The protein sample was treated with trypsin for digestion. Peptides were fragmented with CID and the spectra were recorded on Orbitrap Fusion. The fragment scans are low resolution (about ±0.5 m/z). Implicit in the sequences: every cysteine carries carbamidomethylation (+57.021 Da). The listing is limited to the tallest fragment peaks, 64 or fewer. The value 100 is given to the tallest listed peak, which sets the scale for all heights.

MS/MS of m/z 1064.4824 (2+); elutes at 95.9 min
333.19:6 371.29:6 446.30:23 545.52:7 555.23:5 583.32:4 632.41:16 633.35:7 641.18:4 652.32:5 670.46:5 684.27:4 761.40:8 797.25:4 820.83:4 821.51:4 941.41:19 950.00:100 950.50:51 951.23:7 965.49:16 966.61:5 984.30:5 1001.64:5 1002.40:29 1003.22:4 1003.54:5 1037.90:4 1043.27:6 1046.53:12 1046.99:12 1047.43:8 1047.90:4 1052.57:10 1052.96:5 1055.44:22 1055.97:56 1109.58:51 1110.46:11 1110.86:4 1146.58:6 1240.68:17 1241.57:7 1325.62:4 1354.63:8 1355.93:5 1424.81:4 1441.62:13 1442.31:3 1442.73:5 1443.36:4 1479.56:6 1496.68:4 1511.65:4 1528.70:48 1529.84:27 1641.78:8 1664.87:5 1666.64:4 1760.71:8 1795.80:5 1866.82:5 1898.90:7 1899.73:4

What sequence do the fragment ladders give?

With a charge of 2+, the precursor at m/z 1064.4824 amounts to 2126.950 Da as a neutral molecule.

Here is the y series, read from the C-terminus and starting from water plus a proton (19.018):
y? 333.19: +314.17 = a gap, perhaps K/Q + W
y? 446.30: +113.11 = L/I
y? 545.52: +99.22 = V
y? 632.41: +86.89 = S
y? 761.40: +128.99 = E
y? 965.49: +204.09 = a gap, perhaps F + G, or G + M(+15.99)
y? 1052.57: +87.08 = S
y? 1109.58: +57.01 = G
y? 1240.68: +131.10 = M
y? 1354.63: +113.95 = N
y? 1441.62: +86.99 = S
y? 1528.70: +87.08 = S
y? 1641.78: +113.08 = L/I
y? 1898.90: +257.12 = a gap, perhaps A + W, or C(+57.02) + P, or E + K/Q, or R + T
MH+ minus the last y ion: 229.06 = a gap, perhaps D + N, or K/Q + T

In the b series, reading runs from the N-terminus and begins at a proton (1.007):
b? 1496.68: +1495.67 = unidentified residues
b? 1795.80: +299.12 = a gap, perhaps L/I + W
b? 1866.82: +71.02 = A
MH+ less water exceeds the last b ion by 243.13, corresponding to a gap, perhaps D + K/Q, or E + N, or G + W, or R + S

What the steps support is [229.06 Da][257.12 Da]LSSNMGS[204.09 Da]ESVLA[243.13 Da]; they leave the rest open. Read L as L or I.

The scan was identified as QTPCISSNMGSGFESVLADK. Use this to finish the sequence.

- QT: calculated 229.106, observed 229.06
- PC(cam): calculated 257.083, observed 257.12
- GF: calculated 204.090, observed 204.09
- DK: calculated 243.122, observed 243.13
Peptide mass: 2126.961 Da (calculated).

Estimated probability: 0.99
Fragment matches: {"333.19": "y3+", "446.30": "y4+", "545.52": "y5+", "555.23": "y11++", "583.32": "b5-NH3+", "632.41": "y6+", "633.35": "y6+ isotope", "761.40": "y7+", "821.51": "y16++", "941.41": "y18-H2O++ or y18-NH3++", "950.00": "y18++", "965.49": "y9+", "966.61": "y9+ isotope", "1002.40": "b9-NH3+", "1003.22": "b9-NH3+ isotope", "1052.57": "y10+", "1055.97": "p-H2O++", "1109.58": "y11+", "1110.46": "y11+ isotope", "1146.58": "b11-NH3+", "1240.68": "y12+", "1241.57": "y12+ isotope", "1354.63": "y13+", "1441.62": "y14+", "1479.56": "b14-NH3+", "1496.68": "b14+", "1511.65": "y15-NH3+", "1528.70": "y15+", "1529.84": "y15+ isotope", "1641.78": "y16+", "1795.80": "b17+", "1866.82": "b18+", "1898.90": "y18+", "1899.73": "y18+ isotope"}